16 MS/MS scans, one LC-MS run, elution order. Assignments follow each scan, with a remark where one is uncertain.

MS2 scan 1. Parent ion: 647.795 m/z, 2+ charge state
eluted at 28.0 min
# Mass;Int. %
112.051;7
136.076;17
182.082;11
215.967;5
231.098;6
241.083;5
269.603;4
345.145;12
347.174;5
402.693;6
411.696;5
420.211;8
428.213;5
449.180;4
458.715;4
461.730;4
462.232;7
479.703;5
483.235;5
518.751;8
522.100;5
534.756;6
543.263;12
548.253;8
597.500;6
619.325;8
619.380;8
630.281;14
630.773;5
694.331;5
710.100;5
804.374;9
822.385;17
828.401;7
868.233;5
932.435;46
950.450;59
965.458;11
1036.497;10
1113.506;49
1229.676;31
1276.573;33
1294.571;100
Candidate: EEAHRAQQYY
Assignment confidence: almost certain, 99%
Formula: C56H79N17O19
Source protein: Spectrin beta chain, non-erythrocytic 1 (SPTBN1, Q01082)
Fragment ions:
y1 182.082
y2 345.145
y6 828.401
y7 965.458
y7^2+ 483.235
y8 1036.497
y8^2+ 518.751
b6 694.331
b7 822.385
b7^2+ 411.696
b8 950.450
b9 1113.506
b2-H2O 241.083
b4-H2O 449.180
b7-H2O 804.374
b7-H2O^2+ 402.693
b8-H2O 932.435
b9-H2O^2+ 548.253
a2 231.098
imm. Y 136.076

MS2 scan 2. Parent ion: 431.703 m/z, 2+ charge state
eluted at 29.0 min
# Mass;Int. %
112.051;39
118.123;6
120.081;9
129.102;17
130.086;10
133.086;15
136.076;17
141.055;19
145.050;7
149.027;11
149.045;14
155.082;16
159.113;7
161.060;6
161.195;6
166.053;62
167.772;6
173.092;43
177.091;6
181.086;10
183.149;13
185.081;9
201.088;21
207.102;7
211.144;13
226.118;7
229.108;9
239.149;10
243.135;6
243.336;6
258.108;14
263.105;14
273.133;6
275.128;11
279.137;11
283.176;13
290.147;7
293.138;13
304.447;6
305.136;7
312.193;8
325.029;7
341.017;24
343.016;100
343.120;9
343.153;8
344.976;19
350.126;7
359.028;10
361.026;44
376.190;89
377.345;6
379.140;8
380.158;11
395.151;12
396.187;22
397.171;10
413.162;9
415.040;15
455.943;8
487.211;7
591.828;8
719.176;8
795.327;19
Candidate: AEGASAPLM[Oxidation]
Assignment confidence: almost certain, 99%
Formula: C35H59N9O14S
Source protein: Junction plakoglobin (JUP, P14923)
Fragment ions:
y1 166.053
y2 279.137
y3 376.190
b2 201.088
b3 258.108
b6 487.211
y3-CH4SO 312.193
a2 173.092

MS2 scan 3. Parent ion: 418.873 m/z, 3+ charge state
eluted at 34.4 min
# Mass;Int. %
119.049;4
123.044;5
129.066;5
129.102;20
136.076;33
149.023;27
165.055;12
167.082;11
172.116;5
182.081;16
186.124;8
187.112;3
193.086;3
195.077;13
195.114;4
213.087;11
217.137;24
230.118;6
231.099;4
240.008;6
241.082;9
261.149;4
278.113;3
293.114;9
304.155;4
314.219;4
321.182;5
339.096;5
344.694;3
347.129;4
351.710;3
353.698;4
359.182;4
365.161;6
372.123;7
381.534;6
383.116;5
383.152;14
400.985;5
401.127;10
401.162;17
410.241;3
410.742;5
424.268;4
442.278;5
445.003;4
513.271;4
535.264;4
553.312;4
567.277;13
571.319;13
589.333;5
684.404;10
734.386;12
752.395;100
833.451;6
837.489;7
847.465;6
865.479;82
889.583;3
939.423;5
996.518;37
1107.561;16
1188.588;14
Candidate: EEMLGKKQEY
Assignment confidence: almost certain, 99%
Formula: C54H87N13O19S
Source protein: Charged multivesicular body protein 4c (CHMP4C, Q96CF2)
Fragment ions:
y1 182.081
y4 567.277
y6 752.395
y7 865.479
y8 996.518
y2-H2O 293.114
y6-H2O 734.386
y7-H2O 847.465
y9-H2O 1107.561
b2-H2O 241.082
b3-H2O 372.123
a2 231.099
internal GK 186.124
internal GKK 314.219
internal GKKQ 442.278
imm. Y 136.076

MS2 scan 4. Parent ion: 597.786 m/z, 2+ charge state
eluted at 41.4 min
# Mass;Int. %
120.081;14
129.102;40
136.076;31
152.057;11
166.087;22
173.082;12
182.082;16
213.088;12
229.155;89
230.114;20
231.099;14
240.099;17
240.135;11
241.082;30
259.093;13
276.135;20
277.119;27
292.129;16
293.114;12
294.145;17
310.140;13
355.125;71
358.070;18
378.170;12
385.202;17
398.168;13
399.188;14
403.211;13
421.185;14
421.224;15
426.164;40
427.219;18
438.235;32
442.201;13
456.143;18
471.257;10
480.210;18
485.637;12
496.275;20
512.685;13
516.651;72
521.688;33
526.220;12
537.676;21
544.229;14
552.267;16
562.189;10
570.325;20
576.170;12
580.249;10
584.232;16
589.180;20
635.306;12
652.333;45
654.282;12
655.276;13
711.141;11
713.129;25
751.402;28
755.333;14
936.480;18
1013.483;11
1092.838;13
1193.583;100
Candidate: EENAVDVKQY
Assignment confidence: almost certain, 99%
Formula: C51H79N13O20
Source protein: Folliculin-interacting protein 1 (FNIP1, Q8TF40)
Fragment ions:
y1 182.082
y2 310.140
y3 438.235
y5 652.333
y6 751.402
y8 936.480
b2 259.093
b9 1013.483
y2-H2O 292.129
y2-NH3 293.114
y5-NH3 635.306
y7-NH3^2+ 403.211
b2-H2O 241.082
b3-H2O 355.125
b4-H2O 426.164
b5-NH3 526.220
a2 231.099
internal DVKQ 471.257
imm. Y 136.076

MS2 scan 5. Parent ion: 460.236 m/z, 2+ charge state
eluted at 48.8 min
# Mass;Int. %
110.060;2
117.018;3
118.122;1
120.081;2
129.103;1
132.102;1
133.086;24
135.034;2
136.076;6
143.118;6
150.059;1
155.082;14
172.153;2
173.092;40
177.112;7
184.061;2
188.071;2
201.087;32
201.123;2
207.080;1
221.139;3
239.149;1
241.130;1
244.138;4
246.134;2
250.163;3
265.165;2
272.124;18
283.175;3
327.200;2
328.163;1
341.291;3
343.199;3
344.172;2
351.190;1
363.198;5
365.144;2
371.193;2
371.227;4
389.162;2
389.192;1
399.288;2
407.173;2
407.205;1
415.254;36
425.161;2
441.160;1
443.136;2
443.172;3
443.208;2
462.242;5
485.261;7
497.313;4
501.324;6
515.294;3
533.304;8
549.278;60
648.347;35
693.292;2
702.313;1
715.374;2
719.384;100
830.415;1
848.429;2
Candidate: AEAVSTRW
Assignment confidence: almost certain, 99%
Formula: C40H62N12O13
Fragment ions:
y3 462.242
y4 549.278
y5 648.347
y6 719.384
y7 848.429
b2 201.087
b3 272.124
b4 371.193
b7 715.374
y2-NH3 344.172
y6-H2O^2+ 351.190
y7-H2O 830.415
a2 173.092
a4 343.199

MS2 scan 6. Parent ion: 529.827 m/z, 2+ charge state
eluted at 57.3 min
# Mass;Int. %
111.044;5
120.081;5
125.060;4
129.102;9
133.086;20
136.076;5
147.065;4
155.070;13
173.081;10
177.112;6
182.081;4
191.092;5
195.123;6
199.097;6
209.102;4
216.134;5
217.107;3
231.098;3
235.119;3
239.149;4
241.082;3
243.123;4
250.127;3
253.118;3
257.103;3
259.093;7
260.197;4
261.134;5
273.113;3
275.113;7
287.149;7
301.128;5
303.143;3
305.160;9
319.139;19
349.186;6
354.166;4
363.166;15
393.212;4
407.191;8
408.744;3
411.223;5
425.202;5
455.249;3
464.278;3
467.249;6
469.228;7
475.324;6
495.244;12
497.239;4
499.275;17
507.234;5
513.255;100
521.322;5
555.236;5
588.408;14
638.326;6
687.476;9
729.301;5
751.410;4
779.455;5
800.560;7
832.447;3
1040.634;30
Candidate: EELVLSKKL
Assignment confidence: highly likely, 90%
Formula: C48H87N11O15
Source protein: Carboxylesterase 3 (CES3, Q6UWW8)
Fragment ions:
y2 260.197
y4 475.324
y5 588.408
y6 687.476
y7 800.560
b2 259.093
b8^2+ 464.278
b2-H2O 241.082
b3-H2O 354.166
a2 231.098

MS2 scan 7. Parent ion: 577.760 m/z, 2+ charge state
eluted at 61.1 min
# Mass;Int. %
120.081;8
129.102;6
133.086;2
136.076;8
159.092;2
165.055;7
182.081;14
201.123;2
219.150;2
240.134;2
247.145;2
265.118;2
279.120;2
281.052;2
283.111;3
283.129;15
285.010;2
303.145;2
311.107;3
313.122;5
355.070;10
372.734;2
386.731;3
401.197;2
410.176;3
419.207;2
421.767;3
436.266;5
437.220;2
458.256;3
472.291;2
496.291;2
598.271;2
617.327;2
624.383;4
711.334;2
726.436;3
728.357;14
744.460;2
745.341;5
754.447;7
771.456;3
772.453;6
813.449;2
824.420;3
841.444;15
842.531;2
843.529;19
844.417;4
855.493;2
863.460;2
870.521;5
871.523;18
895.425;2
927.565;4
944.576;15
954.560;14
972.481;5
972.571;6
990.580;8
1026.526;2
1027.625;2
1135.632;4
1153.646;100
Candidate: M[Oxidation]YVFASHHF
Assignment confidence: highly likely, 90%
Formula: C55H71N13O13S
Fragment ions:
y2 303.145
y5 598.271
y6 745.341
y7 844.417
b2 311.107
b3 410.176
a2 283.111
imm. F 120.081
imm. Y 136.076
Likely also present: RPLEKFVTY, 2+, precursor 576.83. Ions: y1 182.081, y2 283.129, b4 496.291, b5 624.383, b6 771.456, b7 870.521

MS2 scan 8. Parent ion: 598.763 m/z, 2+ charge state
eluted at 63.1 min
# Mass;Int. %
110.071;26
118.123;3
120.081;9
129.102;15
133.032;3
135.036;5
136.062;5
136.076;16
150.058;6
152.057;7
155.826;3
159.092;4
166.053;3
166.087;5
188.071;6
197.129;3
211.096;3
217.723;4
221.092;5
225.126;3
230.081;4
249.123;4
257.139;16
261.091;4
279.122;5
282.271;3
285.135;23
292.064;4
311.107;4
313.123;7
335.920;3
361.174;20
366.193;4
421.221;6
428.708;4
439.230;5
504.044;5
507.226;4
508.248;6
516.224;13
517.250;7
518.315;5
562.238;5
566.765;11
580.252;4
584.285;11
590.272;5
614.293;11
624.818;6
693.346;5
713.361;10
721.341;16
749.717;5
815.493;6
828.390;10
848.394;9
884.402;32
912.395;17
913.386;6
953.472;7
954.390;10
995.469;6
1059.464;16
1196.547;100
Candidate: HFVAEHYM[Oxidation]F
Assignment confidence: almost certain, 99%
Formula: C57H73N13O14S
Source protein: Sphingolipid delta(4)-desaturase/C4-monooxygenase DES2 (DEGS2, Q6QHC5)
Fragment ions:
y1 166.087
y2 313.123
y7 912.395
y8 1059.464
b2 285.135
b5 584.285
b6 721.341
b6^2+ 361.174
b7 884.402
b8^2+ 516.224
y2-CH4SO 249.123
y7-CH4SO 848.394
y8-CH4SO 995.469
b3-H2O 366.193
b8-H2O^2+ 507.226
a2 257.139
a6 693.346
p-CH4SO^2+ 566.765
imm. H 110.071
imm. F 120.081
imm. Y 136.076

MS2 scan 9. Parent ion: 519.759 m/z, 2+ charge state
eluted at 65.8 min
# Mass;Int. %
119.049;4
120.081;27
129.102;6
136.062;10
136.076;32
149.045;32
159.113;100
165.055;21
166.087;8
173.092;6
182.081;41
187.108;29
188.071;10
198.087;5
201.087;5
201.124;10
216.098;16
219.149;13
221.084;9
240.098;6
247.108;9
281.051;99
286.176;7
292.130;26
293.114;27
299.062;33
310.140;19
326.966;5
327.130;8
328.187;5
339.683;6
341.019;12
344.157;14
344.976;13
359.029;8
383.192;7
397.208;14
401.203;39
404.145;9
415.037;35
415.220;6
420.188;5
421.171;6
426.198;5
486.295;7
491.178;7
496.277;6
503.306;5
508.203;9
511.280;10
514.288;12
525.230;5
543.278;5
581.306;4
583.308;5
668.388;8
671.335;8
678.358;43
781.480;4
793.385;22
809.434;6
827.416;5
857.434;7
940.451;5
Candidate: SVVDISQQY
Assignment confidence: almost certain, 99%
Formula: C45H71N11O17
Source protein: M-phase-specific PLK1-interacting protein (MPLKIP, Q8TAP9)
Fragment ions:
y1 182.081
y2 310.140
y4 525.230
b2 187.108
b3 286.176
b4 401.203
b5 514.288
b8 857.434
y2-H2O 292.130
y2-NH3 293.114
y3-H2O 420.188
y3-NH3 421.171
y4-NH3 508.203
b4-H2O 383.192
b5-H2O 496.277
b6-H2O 583.308
a2 159.113
a5 486.295
internal VDI 328.187
internal SQQ 344.157
internal VDIS 415.220
imm. Y 136.076

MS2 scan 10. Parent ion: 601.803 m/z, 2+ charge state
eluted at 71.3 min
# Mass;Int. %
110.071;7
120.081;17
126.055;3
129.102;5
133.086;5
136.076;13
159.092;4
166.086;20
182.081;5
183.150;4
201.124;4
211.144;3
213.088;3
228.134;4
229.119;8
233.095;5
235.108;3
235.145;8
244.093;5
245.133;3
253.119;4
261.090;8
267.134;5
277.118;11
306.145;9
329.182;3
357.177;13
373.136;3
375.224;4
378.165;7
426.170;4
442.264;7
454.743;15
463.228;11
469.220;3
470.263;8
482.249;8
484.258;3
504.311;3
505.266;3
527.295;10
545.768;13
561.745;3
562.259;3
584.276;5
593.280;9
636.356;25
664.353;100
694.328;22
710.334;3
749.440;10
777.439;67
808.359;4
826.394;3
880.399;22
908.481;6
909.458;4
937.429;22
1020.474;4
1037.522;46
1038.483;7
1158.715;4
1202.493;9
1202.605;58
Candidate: REIAGHIMEF
Assignment confidence: almost certain, 99%
Formula: C53H83N15O15S
Source protein: Pumilio homolog 1 (PUM1, Q14671)
Fragment ions:
y1 166.086
y3 426.170
b5 527.295
b6 664.353
b7 777.439
b8 908.481
b8^2+ 454.743
b9 1037.522
y2-H2O 277.118
a6 636.356
a7 749.440
p 1202.605
internal ME-CO 233.095
internal IM 245.133
internal ME 261.090
imm. H 110.071
imm. F 120.081
Likely also present: RPNNPDWGTF, 2+, precursor 602.28. Ions: y2 267.134, b4 482.249, b6 694.328, b8 937.429, b9 1038.483

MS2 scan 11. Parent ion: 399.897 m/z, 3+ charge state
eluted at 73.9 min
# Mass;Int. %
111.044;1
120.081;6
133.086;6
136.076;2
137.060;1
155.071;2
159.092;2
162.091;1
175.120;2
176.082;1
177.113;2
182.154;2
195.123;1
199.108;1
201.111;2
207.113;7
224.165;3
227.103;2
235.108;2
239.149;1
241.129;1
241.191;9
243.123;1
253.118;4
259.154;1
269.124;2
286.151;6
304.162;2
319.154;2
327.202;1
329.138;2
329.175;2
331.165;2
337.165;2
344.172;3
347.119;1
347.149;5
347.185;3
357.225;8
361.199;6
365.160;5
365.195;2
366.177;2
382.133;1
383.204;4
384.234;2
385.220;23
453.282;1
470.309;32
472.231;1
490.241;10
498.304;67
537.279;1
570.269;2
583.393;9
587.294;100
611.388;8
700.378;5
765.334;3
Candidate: REVILPERW
Assignment confidence: almost certain, 99%
Formula: C55H88N16O14
Source protein: Beta-glucuronidase (GUSB, P08236)
Fragment ions:
y2 361.199
y3 490.241
y4 587.294
y5 700.378
b2 286.151
b3 385.220
b4 498.304
b5 611.388
y2-NH3 344.172
y3-H2O 472.231
y4-NH3 570.269
b2-NH3 269.124
a3 357.225
a4 470.309
a5 583.393
internal PE-CO 199.108
internal PE 227.103
internal PER-H2O 365.195
internal PER 383.204
imm. W 159.092

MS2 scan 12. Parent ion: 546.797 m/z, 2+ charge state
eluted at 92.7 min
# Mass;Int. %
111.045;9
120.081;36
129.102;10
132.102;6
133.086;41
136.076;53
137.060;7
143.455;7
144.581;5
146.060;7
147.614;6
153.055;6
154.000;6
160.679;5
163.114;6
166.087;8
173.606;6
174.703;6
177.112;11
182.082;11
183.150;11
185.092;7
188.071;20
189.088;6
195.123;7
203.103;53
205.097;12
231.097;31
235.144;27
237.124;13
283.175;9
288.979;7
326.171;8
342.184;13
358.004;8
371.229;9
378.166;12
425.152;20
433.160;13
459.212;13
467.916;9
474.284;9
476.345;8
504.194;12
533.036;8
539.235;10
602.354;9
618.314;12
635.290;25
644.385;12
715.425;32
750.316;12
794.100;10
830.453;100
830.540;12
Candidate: VYDAAVRWL
Assignment confidence: almost certain, 99%
Formula: C52H77N13O13
Source protein: Kelch-like protein 7 (KLHL7, Q8IXQ5)
Fragment ions:
y1 132.102
y3 474.284
y5 644.385
y6 715.425
y7 830.453
b3 378.166
a2 235.144
imm. Y 136.076

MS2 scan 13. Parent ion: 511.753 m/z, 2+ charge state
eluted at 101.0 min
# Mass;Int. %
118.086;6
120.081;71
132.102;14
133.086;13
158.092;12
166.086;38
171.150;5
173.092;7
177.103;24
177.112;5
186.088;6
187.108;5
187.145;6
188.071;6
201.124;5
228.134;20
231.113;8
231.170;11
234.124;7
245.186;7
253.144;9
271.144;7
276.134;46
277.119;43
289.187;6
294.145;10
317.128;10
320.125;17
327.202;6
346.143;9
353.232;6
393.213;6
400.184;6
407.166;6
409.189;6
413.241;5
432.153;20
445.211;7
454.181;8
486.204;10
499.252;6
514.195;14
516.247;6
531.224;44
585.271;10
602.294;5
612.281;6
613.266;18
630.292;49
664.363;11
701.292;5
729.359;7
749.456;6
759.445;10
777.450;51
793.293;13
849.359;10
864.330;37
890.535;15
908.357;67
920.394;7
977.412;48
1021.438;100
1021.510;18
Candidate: NAMDVVVQF
Assignment confidence: almost certain, 99%
Formula: C45H71N11O14S
Source protein: Phosphatidylserine lipase ABHD16A (ABHD16A, O95870)
Fragment ions:
y1 166.086
y2 294.145
y3 393.213
b2 186.088
b3 317.128
b4 432.153
b5 531.224
b6 630.292
b7 729.359
y2-H2O 276.134
y2-NH3 277.119
b5-NH3 514.195
b6-H2O 612.281
b6-NH3 613.266
a2 158.092
a6 602.294
internal VVQ 327.202
internal MDV 346.143
internal DVVV 413.241
internal MDVV 445.211
imm. F 120.081

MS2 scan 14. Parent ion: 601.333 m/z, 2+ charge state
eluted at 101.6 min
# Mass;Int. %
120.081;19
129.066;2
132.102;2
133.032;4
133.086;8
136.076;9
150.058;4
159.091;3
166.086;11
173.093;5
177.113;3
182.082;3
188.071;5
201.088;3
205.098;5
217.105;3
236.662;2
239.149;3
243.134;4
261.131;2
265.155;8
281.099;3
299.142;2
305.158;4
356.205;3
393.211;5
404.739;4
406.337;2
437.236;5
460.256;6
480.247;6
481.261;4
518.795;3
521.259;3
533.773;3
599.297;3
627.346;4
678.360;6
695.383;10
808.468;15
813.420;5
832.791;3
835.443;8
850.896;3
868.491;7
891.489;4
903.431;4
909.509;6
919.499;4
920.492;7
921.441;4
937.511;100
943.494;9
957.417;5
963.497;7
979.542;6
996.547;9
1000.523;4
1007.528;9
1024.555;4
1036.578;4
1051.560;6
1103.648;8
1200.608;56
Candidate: QARPELLEVF
Assignment confidence: almost certain, 99%
Formula: C55H88N14O16
Source protein: SH2 domain-containing protein 3C (SH2D3C, Q8N5H7)
Fragment ions:
y1 166.086
y2 265.155
b3 356.205
b6 695.383
b7 808.468
b7^2+ 404.739
b8 937.511
b9 1036.578
b9^2+ 518.795
b6-NH3 678.360
b8-H2O 919.499
b8-NH3 920.492
b8-H2O^2+ 460.256
internal EL 243.134
imm. F 120.081

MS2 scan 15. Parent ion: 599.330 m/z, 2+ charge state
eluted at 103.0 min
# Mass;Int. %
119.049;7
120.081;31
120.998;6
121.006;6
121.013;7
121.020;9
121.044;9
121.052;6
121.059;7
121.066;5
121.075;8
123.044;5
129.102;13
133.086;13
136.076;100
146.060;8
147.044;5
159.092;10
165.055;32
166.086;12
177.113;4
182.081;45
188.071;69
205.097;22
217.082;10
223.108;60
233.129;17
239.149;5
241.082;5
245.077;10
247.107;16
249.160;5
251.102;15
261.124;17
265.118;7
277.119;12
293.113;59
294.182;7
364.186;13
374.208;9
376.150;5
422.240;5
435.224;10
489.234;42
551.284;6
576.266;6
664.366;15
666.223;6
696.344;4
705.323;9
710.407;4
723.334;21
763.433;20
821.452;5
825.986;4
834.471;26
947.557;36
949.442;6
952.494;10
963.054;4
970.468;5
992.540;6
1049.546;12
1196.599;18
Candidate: SYLAVIEGAKF
Assignment confidence: almost certain, 99%
Formula: C57H88N12O16
Source protein: Tyrosine-protein phosphatase non-receptor type 1 (PTPN1, P18031)
Fragment ions:
y1 166.086
y2 294.182
y4 422.240
y5 551.284
y6 664.366
y7 763.433
y8 834.471
y9 947.557
b2 251.102
b3 364.186
b4 435.224
a2 223.108
imm. F 120.081
imm. Y 136.076

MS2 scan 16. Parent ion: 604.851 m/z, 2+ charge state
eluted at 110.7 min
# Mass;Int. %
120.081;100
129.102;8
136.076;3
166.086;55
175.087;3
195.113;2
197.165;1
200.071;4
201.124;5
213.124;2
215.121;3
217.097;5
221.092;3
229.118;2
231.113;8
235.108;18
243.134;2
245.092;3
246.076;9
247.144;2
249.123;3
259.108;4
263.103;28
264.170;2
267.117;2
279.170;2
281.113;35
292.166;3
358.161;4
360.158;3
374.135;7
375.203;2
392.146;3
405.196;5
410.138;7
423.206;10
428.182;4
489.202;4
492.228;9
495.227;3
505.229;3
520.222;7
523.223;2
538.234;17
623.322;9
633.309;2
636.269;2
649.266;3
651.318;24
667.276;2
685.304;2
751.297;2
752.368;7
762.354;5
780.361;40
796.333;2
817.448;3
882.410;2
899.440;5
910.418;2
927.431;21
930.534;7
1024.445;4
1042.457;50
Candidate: KYIESPVLFL
Assignment confidence: about even, 45%
Fragment ions:
y2 279.170
b2 292.166
b7 817.448
b8 930.534
a2 264.170
imm. F 120.081
imm. Y 136.076
Likely also present: KYMDIEFDF, 2+, precursor 604.27. Ions: y1 166.086, y2 281.113, b3 423.206, y3 428.182, b4 538.234, b5 651.318, b6 780.361, b7 927.431, b8 1042.457

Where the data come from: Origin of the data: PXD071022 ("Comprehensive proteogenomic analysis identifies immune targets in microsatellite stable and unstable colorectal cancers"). Material from Homo sapiens was analysed. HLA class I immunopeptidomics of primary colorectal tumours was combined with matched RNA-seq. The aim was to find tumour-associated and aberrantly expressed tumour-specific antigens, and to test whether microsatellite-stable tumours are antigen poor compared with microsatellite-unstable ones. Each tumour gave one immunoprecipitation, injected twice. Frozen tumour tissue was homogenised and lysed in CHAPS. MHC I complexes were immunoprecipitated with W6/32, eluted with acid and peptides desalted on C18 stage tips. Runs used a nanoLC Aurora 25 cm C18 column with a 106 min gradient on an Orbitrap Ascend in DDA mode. Sample details: material: primary tumor tissue (sigmoid colon); clinical group: colon adenocarcinoma; extract: HLA class I peptides (W6/32 immunoprecipitation). The samples were not digested with a protease. Mass spectrometer used: Orbitrap Ascend.